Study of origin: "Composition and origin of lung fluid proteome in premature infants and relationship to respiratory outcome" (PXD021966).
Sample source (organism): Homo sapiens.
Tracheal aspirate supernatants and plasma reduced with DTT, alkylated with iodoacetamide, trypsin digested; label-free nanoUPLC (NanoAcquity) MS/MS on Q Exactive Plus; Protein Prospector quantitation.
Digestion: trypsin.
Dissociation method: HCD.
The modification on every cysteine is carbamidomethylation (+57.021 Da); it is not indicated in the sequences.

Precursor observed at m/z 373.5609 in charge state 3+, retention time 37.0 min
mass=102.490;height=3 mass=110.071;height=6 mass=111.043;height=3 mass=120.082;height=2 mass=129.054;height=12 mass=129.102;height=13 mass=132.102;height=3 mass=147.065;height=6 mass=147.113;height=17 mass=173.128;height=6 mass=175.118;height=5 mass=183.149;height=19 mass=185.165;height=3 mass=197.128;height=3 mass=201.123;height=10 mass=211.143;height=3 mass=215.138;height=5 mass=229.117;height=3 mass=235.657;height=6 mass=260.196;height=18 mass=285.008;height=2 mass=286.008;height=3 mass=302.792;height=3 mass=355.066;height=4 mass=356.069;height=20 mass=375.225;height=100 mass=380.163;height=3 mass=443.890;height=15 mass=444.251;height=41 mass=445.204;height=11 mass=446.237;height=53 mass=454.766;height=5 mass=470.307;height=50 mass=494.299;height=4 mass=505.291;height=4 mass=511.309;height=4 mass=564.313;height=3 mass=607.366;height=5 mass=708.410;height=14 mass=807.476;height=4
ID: PLTVTHPVVR
Match confidence: 0.99
Modified residues: none
Calculated mass: 1117.6608 Da
Precursor mass error: +0.1 ppm
Bond coverage: 7 of 9
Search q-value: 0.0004
Termini: one end was not made by the enzyme
What each peak is:
y1	175.12
y4	470.31
y4 2+	235.66
y5	607.37
y6	708.41
y7	807.48
y8 2+	454.77
y9 2+	511.31
b2	211.14
b5-H2O	494.30
a2	183.15
imm. H	110.07